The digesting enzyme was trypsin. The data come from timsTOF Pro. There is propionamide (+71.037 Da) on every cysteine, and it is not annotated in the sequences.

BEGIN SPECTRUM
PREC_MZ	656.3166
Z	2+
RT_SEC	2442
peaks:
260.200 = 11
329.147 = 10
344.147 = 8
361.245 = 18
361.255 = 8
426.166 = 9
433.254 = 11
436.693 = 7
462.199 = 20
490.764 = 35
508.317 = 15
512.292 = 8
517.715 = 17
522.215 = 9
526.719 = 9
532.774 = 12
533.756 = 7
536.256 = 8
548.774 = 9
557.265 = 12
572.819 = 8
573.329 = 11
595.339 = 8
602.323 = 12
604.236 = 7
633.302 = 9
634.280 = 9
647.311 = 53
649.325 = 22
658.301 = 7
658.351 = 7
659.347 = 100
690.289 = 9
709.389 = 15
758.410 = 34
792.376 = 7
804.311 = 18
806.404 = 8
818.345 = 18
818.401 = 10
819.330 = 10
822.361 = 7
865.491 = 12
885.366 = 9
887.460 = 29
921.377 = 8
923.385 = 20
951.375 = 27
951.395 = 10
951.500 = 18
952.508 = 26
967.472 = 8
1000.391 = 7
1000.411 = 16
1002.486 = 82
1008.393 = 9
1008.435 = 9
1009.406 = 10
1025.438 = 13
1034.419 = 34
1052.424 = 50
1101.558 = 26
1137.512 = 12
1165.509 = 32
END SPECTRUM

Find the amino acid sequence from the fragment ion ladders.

For precursor m/z 656.3166 and charge 2+: neutral mass 1310.619 Da.

y series, read from the C-terminus, starting from water plus a proton (19.018):
y2 260.200: +241.182 = a gap, perhaps K + L/I
y3 361.245: +101.045 = T
y4 508.317: +147.072 = F
y5 595.339: +87.022 = S
y6 709.389: +114.050 = N
y7 865.491: +156.102 = R
Going from the last y ion to the whole peptide (MH+): 446.13 = a gap (residues unknown)

b-ion series, N-terminus onward, starting at 1.007 (a proton):
b? 804.311: +803.304 = a gap (residues unknown)
b? 951.375: +147.064 = F
b? 1052.424: +101.049 = T
b? 1165.509: +113.085 = L/I
From: last b ion; to: whole peptide (MH+ - H2O); difference: 128.11 = K

That gives [446.13 Da]RNSFTLK; these steps do not settle the rest. Leu and Ile weigh the same, so both are written L.

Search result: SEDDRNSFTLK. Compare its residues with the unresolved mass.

446.13 = SEDD (calculated 446.129)
The whole peptide comes to 1310.610 Da, against 1310.619 measured.

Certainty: 0.99
Ions assigned:
647.311 → precursor-H2O²⁺
1052.424 → b9
490.764 → y8²⁺
1034.419 → b9-H2O
1165.509 → b10
951.375 → b8
923.385 → a8
361.245 → y3
804.311 → b7
517.715 → b9-H2O²⁺
508.317 → y4
709.389 → y6
1137.512 → a10
865.491 → y7
260.200 → y2
433.254 → y7²⁺
526.719 → b9²⁺
595.339 → y5